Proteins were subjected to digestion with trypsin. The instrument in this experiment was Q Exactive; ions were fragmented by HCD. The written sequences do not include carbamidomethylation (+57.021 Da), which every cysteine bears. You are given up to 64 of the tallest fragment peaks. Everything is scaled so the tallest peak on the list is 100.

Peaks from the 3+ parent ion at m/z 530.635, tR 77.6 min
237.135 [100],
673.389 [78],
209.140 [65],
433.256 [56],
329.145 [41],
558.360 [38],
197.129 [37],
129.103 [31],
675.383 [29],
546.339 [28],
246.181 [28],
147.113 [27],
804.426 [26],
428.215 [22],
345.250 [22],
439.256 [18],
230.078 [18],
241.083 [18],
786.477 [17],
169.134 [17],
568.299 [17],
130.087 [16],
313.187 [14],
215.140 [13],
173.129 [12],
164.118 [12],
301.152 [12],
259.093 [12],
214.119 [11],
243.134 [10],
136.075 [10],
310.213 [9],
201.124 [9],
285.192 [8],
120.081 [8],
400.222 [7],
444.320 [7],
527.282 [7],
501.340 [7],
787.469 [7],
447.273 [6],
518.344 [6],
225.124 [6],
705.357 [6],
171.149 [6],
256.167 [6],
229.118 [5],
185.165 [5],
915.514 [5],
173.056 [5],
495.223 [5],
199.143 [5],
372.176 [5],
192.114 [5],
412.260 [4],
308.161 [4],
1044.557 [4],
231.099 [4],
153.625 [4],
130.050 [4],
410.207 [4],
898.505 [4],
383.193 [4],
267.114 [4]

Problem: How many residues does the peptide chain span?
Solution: 15 amino acid residues.

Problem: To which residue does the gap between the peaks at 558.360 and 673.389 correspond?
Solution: Spacing 115.029 -> aspartate (D), residue mass 115.027.

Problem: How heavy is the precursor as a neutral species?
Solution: M = (m/z − 1.00728) × 3 = 1588.883 Da.

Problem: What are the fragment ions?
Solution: 147.113 -> y1 +K; 246.181 -> y2 +V; 345.250 -> y3 +V; 173.129 -> y3²⁺; 444.320 -> y4 +V; 501.340 -> y5 +G; 558.360 -> y6 +G; 673.389 -> y7 +D; 786.477 -> y8 +I; 915.514 -> y9 +E; 1044.557 -> y10 +E; 237.135 -> b2 +HV; 433.256 -> b4 +PV; 546.339 -> b5 +I; 675.383 -> b6 +E; 804.426 -> b7 +E; 129.103 -> y1-H2O; 130.087 -> y1-NH3; 209.140 -> a2; 518.344 -> a5; 169.134 -> internal VP-CO; 171.149 -> internal VV-CO; 173.056 -> internal DG; 197.129 -> internal VP; 199.143 -> internal VV; 201.124 -> internal ID-CO; 214.119 -> internal GGV; 215.140 -> internal IE-CO; 225.124 -> internal IE-H2O; 229.118 -> internal ID; 230.078 -> internal DGG; 231.099 -> internal EE-CO; 241.083 -> internal EE-H2O; 243.134 -> internal IE; 256.167 -> internal GVV; 259.093 -> internal EE; 310.213 -> internal PVI; 313.187 -> internal GGVV; 329.145 -> internal DGGV; 372.176 -> internal IEE; 439.256 -> internal PVIE; 568.299 -> internal PVIEE

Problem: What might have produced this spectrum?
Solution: {"HVPVIEEIDGGVVVK": 0.99}

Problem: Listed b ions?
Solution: b2, b4, b5, b6 and b7.

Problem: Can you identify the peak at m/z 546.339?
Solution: The signal at m/z 546.339 is annotated b5: the first 5 residues (HVPVI), charge 1+.

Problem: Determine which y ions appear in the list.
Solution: y1, y2, y3, y4, y5, y6, y7, y8, y9 and y10.

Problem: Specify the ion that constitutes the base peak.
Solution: The peak at m/z 237.135 comes from b2, that is, the first 2 residues (HV), charge 1+.